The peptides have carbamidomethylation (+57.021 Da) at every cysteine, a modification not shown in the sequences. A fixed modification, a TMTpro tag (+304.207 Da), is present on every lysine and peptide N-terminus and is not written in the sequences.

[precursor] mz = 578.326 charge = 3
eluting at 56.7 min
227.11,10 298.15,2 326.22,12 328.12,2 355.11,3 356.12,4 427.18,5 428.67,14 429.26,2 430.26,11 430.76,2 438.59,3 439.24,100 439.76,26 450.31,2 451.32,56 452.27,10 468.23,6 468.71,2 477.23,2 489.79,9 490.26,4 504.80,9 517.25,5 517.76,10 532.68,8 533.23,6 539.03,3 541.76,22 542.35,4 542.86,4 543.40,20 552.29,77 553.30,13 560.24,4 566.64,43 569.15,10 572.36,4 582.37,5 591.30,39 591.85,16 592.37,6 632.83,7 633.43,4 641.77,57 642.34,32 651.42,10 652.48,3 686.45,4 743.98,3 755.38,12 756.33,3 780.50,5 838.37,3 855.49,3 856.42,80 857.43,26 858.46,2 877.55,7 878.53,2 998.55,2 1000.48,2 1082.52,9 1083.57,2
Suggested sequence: ESAYTPEVTK
Conf.: firm, 99%
Modifications: only the fixed ones; Molecular formula: C65[13C]14H127N13[15N]4O25; Calculated monoisotopic mass: 1731.9540 Da; Share of listed intensity explained: 70%; Backbone bonds with an ion: 6 of 9; Measured neutral mass: 1731.956 Da; Residues the ladder does not order: E1-Y4
Marked peaks: y1 +K (451.32), y2 +T (552.29), y3 +V (651.42), y3++ (326.22), y4 +E (780.50), y5 +P (877.55), y5++ (439.24), y6++ +T (489.79), b4 (755.38), b5 +T (856.42), b5++ (428.67), b6++ +P (477.23), b7 +E (1082.52), b7++ (541.76), b8++ +V (591.30), b9++ +T (641.77), y5-H2O++ (430.26), b5-H2O (838.37), b6-H2O++ (468.23), b7-H2O++ (532.68), b8-H2O++ (582.37), b9-H2O++ (632.83), y1 M+1 (452.27), y2 M+1 (553.30), y3 M+1 (652.48), b4 M+1 (756.33), b5 M+1 (857.43), y5 M+1 (878.53), b7 M+1 (1083.57)

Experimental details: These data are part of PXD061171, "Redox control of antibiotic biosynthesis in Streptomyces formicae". The sample was taken from Streptomyces formicae. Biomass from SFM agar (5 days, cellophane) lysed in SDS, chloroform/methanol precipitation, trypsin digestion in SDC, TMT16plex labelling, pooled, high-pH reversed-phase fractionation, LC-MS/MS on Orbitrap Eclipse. The sample: material: whole-cell biomass; medium: SFM agar; time: 5 days growth. Proteolysis: trypsin. Run on Orbitrap Eclipse, fragmented with CID. Fragment m/z values are accurate only to about 0.5.